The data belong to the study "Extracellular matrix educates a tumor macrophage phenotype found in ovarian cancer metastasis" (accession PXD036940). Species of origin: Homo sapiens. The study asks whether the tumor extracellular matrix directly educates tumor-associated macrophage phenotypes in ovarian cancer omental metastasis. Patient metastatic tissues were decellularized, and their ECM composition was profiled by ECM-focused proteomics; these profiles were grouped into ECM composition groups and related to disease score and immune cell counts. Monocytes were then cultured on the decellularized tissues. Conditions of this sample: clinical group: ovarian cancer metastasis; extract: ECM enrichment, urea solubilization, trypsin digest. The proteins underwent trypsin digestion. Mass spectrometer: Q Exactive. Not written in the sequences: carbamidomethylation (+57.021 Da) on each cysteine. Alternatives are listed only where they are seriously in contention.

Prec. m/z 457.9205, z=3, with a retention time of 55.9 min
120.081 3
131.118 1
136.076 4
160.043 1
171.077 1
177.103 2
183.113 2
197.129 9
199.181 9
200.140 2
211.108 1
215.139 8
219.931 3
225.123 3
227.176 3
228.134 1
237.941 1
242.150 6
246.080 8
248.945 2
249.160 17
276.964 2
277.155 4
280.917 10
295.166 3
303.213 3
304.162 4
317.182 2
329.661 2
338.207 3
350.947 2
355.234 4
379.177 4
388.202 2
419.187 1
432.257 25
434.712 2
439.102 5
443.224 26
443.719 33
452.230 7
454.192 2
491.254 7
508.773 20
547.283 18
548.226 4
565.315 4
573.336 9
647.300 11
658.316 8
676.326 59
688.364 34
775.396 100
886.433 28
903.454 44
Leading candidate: EILLQVEDERK (99%)
Modified residues: none; Precursor mass error: -0.6 ppm; Backbone bonds with an ion: 8 of 10; Source protein: Myosin-11 (MYH11, P35749); Position in protein: 1853-1863; Precursor neutral mass: 1370.740 Da; Order taken from the database: E1-I2, R10-K11
Marked peaks:
120.081 3 none
131.118 1 none
136.076 4 none
160.043 1 none
171.077 1 none
177.103 2 none
183.113 2 none
197.129 9 none
199.181 9 internal IL-CO
200.140 2 internal QV-CO
211.108 1 none
215.139 8 a2
219.931 3 none
225.123 3 b2-H2O
227.176 3 internal IL
228.134 1 internal QV
237.941 1 none
242.150 6 internal LQ
246.080 8 none
248.945 2 none
249.160 17 none
276.964 2 none
277.155 4 none
280.917 10 none
295.166 3 none
303.213 3 y2
304.162 4 none
317.182 2 none
329.661 2 y5-H2O^2
338.207 3 b3-H2O
350.947 2 none
355.234 4 internal LLQ
379.177 4 none
388.202 2 y6^2
419.187 1 none
432.257 25 y3
434.712 2 none
439.102 5 none
443.224 26 y7-H2O^2
443.719 33 y7-NH3^2
452.230 7 y7^2
454.192 2 none
491.254 7 none
508.773 20 y8^2
547.283 18 y4
548.226 4 none
565.315 4 y9^2
573.336 9 none
647.300 11 none
658.316 8 y5-H2O
676.326 59 y5
688.364 34 none
775.396 100 y6
886.433 28 y7-NH3
903.454 44 y7